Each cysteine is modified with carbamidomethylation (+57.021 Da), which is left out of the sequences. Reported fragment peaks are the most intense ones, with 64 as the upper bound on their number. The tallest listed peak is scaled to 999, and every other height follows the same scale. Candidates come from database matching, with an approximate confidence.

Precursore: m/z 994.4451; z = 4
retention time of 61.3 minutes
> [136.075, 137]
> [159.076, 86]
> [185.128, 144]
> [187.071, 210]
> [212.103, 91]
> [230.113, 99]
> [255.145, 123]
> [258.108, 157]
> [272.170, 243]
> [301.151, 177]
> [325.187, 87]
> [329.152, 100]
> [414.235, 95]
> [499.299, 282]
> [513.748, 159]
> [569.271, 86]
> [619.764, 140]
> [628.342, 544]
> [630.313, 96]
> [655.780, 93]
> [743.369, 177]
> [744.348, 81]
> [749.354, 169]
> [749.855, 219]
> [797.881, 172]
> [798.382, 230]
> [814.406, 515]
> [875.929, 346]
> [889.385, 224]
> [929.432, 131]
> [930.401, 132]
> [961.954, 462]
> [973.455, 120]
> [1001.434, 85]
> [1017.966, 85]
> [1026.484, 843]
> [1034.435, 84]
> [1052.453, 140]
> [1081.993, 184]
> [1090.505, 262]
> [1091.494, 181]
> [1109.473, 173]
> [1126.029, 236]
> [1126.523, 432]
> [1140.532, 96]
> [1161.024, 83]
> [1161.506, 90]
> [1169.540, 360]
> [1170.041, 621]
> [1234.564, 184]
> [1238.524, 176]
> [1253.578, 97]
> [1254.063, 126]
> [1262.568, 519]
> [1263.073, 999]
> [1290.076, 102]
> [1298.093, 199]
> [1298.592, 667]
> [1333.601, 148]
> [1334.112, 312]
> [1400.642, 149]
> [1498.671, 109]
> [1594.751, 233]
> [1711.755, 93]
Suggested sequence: IASAATDSGDYGEAAAGESAQEGDRPPPYNPDADEAGVPR
Reliability: high
Monoisotopic mass: 3973.7474 Da
Precursor error: +1.0 ppm
Share of listed intensity explained: 85%
Bond coverage: 26 of 39
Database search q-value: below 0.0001
Measured neutral mass: 3973.751 Da
Explained peaks:
272.170: y(2)
499.299: y(5)
628.342: y(6)
743.369: y(7)
814.406: y(8)
929.432: y(9)
1026.484: y(10)
513.748: y(10)++
1140.532: y(11)
1400.642: y(13)
749.354: y(14)++
1594.751: y(15)
797.881: y(15)++
875.929: y(16)++
961.954: y(18)++
1090.505: y(20)++
1126.029: y(21)++
1169.540: y(22)++
1262.568: y(24)++
1298.093: y(25)++
1333.601: y(26)++
185.128: b(2)
414.235: b(5)
630.313: b(7)
889.385: b(10)
1052.453: b(11)
1109.473: b(12)
1238.524: b(13)
255.145: y(2)-NH3
1017.966: y(19)-NH3++
1081.993: y(20)-NH3++
1161.024: y(22)-NH3++
1253.578: y(24)-H2O++
1254.063: y(24)-NH3++
325.187: b(4)-H2O
1034.435: b(11)-H2O
159.076: int. AS
187.071: int. GE
212.103: int. NP
230.113: int. ASA
258.108: int. QE
301.151: int. ASAA
569.271: int. PPPYN
136.075: Imm-Y
749.855: y(14)++ M+1
798.382: y(15)++ M+1
1126.523: y(21)++ M+1
1170.041: y(22)++ M+1
1263.073: y(24)++ M+1
1334.112: y(26)++ M+1

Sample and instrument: Biological source: Toxoplasma gondii ME49. Conditions of this sample: strain: ME49; extract: in-gel tryptic digest. Proteolysis was carried out with trypsin. The mass spectrometer was Orbitrap Eclipse.